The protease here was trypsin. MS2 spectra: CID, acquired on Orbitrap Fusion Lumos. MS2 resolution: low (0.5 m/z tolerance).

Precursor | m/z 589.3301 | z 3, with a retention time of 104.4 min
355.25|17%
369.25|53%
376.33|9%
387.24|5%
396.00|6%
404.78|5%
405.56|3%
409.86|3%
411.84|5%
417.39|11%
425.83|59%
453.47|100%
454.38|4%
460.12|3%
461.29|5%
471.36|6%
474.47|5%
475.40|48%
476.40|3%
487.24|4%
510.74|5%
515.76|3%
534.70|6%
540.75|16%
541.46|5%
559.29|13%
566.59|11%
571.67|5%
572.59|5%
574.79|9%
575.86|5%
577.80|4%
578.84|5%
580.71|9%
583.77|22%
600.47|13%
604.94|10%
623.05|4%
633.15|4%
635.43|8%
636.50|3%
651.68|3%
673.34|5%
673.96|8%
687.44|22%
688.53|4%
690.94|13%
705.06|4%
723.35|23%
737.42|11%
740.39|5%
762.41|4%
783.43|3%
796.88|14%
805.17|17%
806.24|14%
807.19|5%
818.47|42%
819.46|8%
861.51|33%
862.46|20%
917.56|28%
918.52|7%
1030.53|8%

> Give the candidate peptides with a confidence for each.
[TMT6plex]-QIYRDPETLVFR (0.98)

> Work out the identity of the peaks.
453.47 -> b5++; 471.36 -> b2+; 566.59 -> b7++; 635.43 -> y5+; 636.50 -> y5+ isotope; 673.34 -> b9++; 705.06 -> y11++; 723.35 -> b10++; 796.88 -> b11++; 861.51 -> y7+; 862.46 -> y7+ isotope

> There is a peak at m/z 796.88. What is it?
m/z 796.88 = b11++; the first 11 residues (QIYRDPETLVF), charge 2+.

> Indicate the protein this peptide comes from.
TATA box-binding protein-associated factor RNA polymerase I subunit C (TAF1C, Q15572), residues 372 to 383.